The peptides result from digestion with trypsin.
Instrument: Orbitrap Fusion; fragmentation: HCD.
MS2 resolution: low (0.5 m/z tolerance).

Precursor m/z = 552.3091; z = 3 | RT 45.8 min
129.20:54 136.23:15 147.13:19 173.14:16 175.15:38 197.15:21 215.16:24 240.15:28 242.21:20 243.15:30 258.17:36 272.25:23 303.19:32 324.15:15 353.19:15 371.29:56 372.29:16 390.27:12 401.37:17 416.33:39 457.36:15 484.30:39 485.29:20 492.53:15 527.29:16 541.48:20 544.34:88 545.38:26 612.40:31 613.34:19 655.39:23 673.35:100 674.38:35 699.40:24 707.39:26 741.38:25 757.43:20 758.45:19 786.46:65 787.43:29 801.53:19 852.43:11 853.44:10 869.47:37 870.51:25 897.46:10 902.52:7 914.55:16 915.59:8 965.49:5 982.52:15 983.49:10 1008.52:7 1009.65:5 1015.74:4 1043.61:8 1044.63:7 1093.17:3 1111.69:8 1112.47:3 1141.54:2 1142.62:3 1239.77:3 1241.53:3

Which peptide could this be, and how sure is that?
* KELLQEQLEQLQR	99%

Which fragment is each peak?
  673.35 y5
  544.34 y4
  786.46 y6
  371.29 b3 or b6++
  416.33 y3
  484.30 b4
  175.15 y1
  869.47 b7
  258.17 b2
  674.38 y5 isotope
  303.19 y2
  612.40 b5
  243.15 b4++
  787.43 y6 isotope
  240.15 b2-H2O
  545.38 y4 isotope
  870.51 b7 isotope
  741.38 b6
  699.40 y11++
  655.39 y5-H2O
  527.29 y4-NH3
  914.55 y7
  353.19 b3-H2O
  982.52 b8
  852.43 b7-NH3
  897.46 y7-NH3
  983.49 b8 isotope
  915.59 y7 isotope
  1043.61 y8
  1111.69 b9
  965.49 b8-NH3
  1239.77 b10

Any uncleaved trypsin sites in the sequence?
1 found, after K1.